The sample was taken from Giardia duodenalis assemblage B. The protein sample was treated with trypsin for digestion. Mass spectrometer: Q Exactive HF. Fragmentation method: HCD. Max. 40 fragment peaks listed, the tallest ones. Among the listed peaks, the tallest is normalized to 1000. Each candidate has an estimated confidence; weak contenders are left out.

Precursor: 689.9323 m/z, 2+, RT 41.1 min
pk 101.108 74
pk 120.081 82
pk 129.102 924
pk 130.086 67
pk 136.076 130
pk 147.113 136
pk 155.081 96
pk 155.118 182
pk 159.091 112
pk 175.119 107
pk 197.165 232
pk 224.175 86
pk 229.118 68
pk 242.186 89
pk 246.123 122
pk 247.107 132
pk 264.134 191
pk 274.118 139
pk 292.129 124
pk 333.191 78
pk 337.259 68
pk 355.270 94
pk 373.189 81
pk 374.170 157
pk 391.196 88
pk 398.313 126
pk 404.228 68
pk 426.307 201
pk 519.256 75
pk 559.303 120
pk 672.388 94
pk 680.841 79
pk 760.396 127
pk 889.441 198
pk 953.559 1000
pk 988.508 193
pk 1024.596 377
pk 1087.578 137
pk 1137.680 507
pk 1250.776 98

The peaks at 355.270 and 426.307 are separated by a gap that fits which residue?
They sit 71.037 apart, and that matches alanine (A) (residue mass 71.037).

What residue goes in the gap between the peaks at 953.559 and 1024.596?
They sit 71.037 apart, and that matches alanine (A) (residue mass 71.037).

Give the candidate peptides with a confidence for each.
KIIAPALIGMPVR (prob. 99%)

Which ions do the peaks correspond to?
101.11 -> a1, 175.12 -> y1, 224.18 -> b2-H2O, 242.19 -> b2, 337.26 -> b3-H2O, 355.27 -> b3, 398.31 -> a4, 426.31 -> b4, 559.30 -> y5, 672.39 -> y6, 953.56 -> y9, 1024.60 -> y10, 1137.68 -> y11
Looks chimeric with: QYVVELQDAWK/2 at m/z 689.85, with 147.11 -> y1, 292.13 -> b2, 333.19 -> y2, 391.20 -> b3, 404.23 -> y3, 519.26 -> y4, 760.40 -> y6, 889.44 -> y7, 988.51 -> y8, 1087.58 -> y9